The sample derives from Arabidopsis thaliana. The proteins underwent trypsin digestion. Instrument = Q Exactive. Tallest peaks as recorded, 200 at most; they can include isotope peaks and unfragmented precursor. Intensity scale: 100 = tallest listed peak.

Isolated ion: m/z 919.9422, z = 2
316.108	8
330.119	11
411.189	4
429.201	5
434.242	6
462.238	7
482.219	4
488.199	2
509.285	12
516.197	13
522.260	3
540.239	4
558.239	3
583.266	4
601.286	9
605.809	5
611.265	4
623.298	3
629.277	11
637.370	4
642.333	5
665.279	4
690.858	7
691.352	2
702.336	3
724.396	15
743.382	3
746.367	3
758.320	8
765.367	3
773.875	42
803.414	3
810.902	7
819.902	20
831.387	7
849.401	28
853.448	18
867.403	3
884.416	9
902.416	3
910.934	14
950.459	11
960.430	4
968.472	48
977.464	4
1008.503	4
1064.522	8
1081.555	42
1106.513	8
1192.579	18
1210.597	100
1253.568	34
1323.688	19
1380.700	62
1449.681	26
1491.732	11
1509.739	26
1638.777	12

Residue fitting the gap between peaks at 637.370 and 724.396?
That is a gap of 87.026, so it matches serine (S) (residue mass 87.032).

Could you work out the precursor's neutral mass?
The value is 1837.870 Da, the product of (m/z − 1.00728) and 2.

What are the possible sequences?
AEEEGIEIDESKFTNK (very high)

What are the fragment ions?
429.201 int(EEGI), 488.199 a5, 516.197 b5, 601.286 a6, 605.809 y10^2+, 611.265 b6-H2O, 629.277 b6, 637.370 y5, 690.858 y12^2+, 724.396 y6, 746.367 y13-H2O^2+, 758.320 b7, 810.902 y14-H2O^2+, 819.902 y14^2+, 853.448 y7, 884.416 y15^2+, 910.934 prec-H2O^2+, 950.459 y8-H2O, 968.472 y8, 1064.522 y9-NH3, 1081.555 y9, 1192.579 y10-H2O, 1210.597 y10, 1323.688 y11, 1380.700 y12, 1491.732 y13-H2O, 1509.739 y13, 1638.777 y14

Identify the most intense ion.
The peak at m/z 1210.597 is assigned to y10, which represents the last 10 residues (EIDESKFTNK), charge 1+.

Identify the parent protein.
Em-like protein GEA1 (EM1, Q07187), residues 137 to 152 (shared; other genes: 2).

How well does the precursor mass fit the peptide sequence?
Expected m/z 919.9364; deviation +6.4 ppm.

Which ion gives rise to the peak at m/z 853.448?
Ion y7 is the peak at m/z 853.448: the last 7 residues (ESKFTNK), charge 1+.